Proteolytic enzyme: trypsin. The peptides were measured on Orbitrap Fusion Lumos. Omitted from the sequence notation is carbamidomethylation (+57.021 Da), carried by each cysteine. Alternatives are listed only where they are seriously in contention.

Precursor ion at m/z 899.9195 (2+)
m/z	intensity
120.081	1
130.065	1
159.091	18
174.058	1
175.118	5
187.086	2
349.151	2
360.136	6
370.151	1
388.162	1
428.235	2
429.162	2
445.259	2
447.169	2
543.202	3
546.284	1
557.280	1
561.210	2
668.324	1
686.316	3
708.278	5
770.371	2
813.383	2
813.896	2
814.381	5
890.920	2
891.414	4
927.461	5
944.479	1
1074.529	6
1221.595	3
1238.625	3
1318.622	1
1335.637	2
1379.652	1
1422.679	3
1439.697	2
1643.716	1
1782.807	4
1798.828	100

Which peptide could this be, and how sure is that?
[Acetyl]-MWSNFFLQEENRR
Conf.: confident
Could also be: n/a

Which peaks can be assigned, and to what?
y1 (175.118) | y3 (445.259) | y7 (944.479) | y8^2+ (546.284) | y9 (1238.625) | y11 (1439.697) | y12^2+ (813.383) | b1 (174.058) | b2 (360.136) | b3 (447.169) | b4 (561.210) | b5 (708.278) | y3-17 (428.235) | y4-17 (557.280) | y5-17 (686.316) | y6-17 (814.381) | y7-17 (927.461) | y8-17 (1074.529) | y9-17 (1221.595) | y10-17 (1335.637) | y10-17^2+ (668.324) | y11-17 (1422.679) | b3-18 (429.162) | b4-18 (543.202) | precursor-18^2+ (890.920) | precursor-17^2+ (891.414) | precursor (1798.828) | internal-SNF (349.151) | internal-WSN-18 (370.151) | internal-WSN (388.162) | imm F (120.081) | imm W (159.091)

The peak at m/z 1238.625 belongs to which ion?
m/z 1238.625 is identified as y9, representing the last 9 residues (FFLQEENRR), charge 1+.

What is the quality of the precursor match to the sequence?
Since the calculated m/z is 899.9201, the error works out to -0.7 ppm.

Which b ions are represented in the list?
b1, b2, b3, b4 and b5.